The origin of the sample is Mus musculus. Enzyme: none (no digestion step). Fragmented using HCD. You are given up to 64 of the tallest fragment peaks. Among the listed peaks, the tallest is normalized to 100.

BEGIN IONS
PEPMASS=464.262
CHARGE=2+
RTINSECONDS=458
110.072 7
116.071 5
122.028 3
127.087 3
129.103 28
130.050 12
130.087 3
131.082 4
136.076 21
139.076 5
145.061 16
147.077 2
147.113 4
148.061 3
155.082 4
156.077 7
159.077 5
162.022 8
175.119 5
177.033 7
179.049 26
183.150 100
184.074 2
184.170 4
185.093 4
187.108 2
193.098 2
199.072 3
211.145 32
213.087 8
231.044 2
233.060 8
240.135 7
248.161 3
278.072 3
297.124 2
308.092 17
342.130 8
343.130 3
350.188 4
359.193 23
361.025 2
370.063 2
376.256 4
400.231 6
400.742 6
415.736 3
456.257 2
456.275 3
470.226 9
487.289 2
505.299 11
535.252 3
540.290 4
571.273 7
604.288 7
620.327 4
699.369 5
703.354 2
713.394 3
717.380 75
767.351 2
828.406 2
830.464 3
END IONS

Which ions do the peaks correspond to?
y1-H2O: 129.103
y1-NH3: 130.087
y1: 147.113
a2: 183.150
internal PD-CO: 185.093
b2: 211.145
internal PD: 213.087
y2: 248.161
internal PDE: 342.130
y6-H2O^2: 350.188
y6^2: 359.193
y3: 376.256
y7^2: 415.736
internal PDEK: 470.226
y4-H2O: 487.289
y4: 505.299
internal PDEKT: 571.273
y5: 620.327
y6-H2O: 699.369
y6: 717.380
y7: 830.464

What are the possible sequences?
* PLPDEKTK 0.99

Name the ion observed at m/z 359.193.
It is y6^2 at m/z 359.193: the last 6 residues (PDEKTK), charge 2+.

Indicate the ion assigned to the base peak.
m/z 183.150 is due to a2, that is, the first 2 residues (PL), charge 1+, minus CO.

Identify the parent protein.
26S proteasome regulatory subunit 4 (Psmc1, P62192), residues 354 to 361.

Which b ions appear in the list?
b2.